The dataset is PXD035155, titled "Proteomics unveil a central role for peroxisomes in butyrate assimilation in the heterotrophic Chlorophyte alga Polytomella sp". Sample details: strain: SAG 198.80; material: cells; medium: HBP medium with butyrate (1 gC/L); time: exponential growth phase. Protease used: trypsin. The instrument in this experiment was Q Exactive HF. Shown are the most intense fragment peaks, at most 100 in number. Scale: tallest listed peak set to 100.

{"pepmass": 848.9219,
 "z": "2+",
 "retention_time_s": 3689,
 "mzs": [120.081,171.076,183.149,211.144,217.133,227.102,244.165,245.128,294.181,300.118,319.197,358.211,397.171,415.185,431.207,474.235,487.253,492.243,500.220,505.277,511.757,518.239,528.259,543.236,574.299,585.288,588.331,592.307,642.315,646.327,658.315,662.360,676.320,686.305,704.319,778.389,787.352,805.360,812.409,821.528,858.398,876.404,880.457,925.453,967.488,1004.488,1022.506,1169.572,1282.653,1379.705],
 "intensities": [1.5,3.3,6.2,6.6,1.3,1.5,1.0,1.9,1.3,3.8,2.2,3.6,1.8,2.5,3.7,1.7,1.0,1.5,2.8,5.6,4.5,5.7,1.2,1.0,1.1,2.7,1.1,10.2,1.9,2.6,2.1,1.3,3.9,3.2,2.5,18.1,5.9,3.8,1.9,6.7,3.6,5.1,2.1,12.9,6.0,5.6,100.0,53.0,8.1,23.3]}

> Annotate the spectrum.
319.197: y3
505.277: y4
592.307: y5
778.389: y6
925.453: y7
1022.506: y8
511.757: y8(2+)
1169.572: y9
585.288: y9(2+)
1282.653: y10
1379.705: y11
415.185: b4
528.259: b5
574.299: y5-H2O
1004.488: y8-H2O
171.076: b2-H2O
300.118: b3-H2O
397.171: b4-H2O
183.149: int PI-CO
211.144: int PI
217.133: int FP-CO
227.102: int EP
245.128: int FP
358.211: int PIF
431.207: int PFW
487.253: int EPIF
518.239: int PFWS
704.319: int PFWSW
805.360: int PFWSWT
120.081: imm. F

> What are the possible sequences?
STEPIFPFWSWTAK
Estimated confidence: 0.99

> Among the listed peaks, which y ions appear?
y3, y4, y5, y6, y7, y8, y9, y10 and y11.

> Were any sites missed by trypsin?
Zero.

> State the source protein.
Transmembrane protein 45B (PPAR00522_LOCUS6261, A0A7S0UV12, Polytomella parva), residues 69 to 82.